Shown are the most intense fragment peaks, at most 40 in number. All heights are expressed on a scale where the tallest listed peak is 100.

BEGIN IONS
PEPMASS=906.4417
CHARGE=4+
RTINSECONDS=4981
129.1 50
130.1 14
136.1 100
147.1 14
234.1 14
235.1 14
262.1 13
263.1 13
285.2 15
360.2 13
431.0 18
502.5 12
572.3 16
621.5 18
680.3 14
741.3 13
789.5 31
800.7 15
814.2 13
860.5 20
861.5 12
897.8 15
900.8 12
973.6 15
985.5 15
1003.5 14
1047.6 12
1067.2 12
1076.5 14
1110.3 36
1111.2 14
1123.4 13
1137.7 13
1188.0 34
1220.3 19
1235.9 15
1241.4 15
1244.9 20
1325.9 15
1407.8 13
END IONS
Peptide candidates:
1) NFYHSLATSYGYGAEADRIQELYLAGEKDAAAK, probability 90%
Modified residues: none
Theoretical neutral mass: 3621.7376 Da
Precursor mass error: +0.0 ppm
Matched intensity: 63%
Cleavages seen: 12 of 32
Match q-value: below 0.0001
Protein match: Luciferase-like oxidoreductase (MSMEI_6425, I7GFZ2)
Organism: Mycolicibacterium smegmatis
Precursor neutral mass: 3621.738 Da
Order taken from the database: N1-F2, H4-Y10, G13-Q20, L22-Y23, G26-D29
Peak annotations: 129.1 y1-H2O; 136.1 immonium Y; 147.1 y1; 234.1 a2; 262.1 b2; 360.2 y4; 431.0 y9++; 621.5 b11++; 789.5 y8; 860.5 y9; 861.5 y9 isotope; 973.6 y10; 1003.5 b9-H2O; 1067.2 y30+++; 1110.3 y21++; 1123.4 b20++; 1188.0 b21++; 1220.3 y23++; 1241.4 b11; 1325.9 b23++

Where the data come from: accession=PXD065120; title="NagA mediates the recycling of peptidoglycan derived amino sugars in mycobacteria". The material is from Mycolicibacterium smegmatis. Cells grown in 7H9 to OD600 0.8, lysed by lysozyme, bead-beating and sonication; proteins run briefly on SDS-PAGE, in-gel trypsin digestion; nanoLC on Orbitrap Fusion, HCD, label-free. Sample conditions: material: whole cells; medium: Middlebrook 7H9; time: mid-exponential phase (OD600 0.8); genotype: wild type. The protease here was trypsin. MS used: Orbitrap Fusion. Fragments were measured at unit resolution, so match them within 0.5 m/z.